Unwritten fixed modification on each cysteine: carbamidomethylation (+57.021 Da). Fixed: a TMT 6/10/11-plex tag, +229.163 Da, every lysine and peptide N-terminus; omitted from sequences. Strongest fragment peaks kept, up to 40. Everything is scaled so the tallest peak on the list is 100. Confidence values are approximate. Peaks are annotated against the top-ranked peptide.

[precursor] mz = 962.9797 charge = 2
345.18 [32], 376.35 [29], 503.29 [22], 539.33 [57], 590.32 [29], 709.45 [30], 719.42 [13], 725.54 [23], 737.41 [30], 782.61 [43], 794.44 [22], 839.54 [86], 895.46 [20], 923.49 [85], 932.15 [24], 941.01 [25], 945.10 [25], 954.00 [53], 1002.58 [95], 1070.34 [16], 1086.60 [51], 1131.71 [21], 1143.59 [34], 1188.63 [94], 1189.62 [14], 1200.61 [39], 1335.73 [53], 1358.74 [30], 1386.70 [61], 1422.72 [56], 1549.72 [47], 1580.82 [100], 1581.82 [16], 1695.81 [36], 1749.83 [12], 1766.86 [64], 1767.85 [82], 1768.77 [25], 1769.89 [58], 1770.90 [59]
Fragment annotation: 345.18 -> b1, 376.35 -> y1, 503.29 -> b3, 539.33 -> y2, 590.32 -> b4, 709.45 -> a5, 719.42 -> b5-H2O, 725.54 -> y3, 737.41 -> b5, 782.61 -> y4, 794.44 -> b6, 839.54 -> y5, 895.46 -> a7, 923.49 -> b7, 954.00 -> parent-H2O++, 1002.58 -> y6, 1086.60 -> b8, 1131.71 -> y7, 1143.59 -> b9, 1188.63 -> y8, 1189.62 -> y8 isotope, 1200.61 -> b10, 1335.73 -> y9, 1358.74 -> a11, 1386.70 -> b11, 1422.72 -> y10, 1549.72 -> b12, 1580.82 -> y12, 1581.82 -> y12 isotope
Proposed peptide: DGTSFGEYGGWYK
Match confidence: secure
Modified residues: only the fixed ones
Theoretical neutral mass: 1923.9409 Da
Mass error: +2.1 ppm
Matched intensity: 75%
Bonds covered: 11 of 12
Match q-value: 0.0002
Species: Homo sapiens
Precursor neutral mass: 1923.945 Da
Order not shown by the fragments: G2-T3

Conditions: Material from Homo sapiens was analysed. Conditions of this sample: run type: fraction series; strain: Jurkat; material: cells; health: T-cell acute lymphoblastic leukemia cell line; time: 4 hours; tmt channels: vehicle (DMSO) x3, ALV1 1 µM, ALV2 1 µM; fraction: 22. Digestion of the proteins employed trypsin. The spectra come from Orbitrap Fusion Lumos, and fragmentation was by CID. Fragment m/z values are accurate only to about 0.5.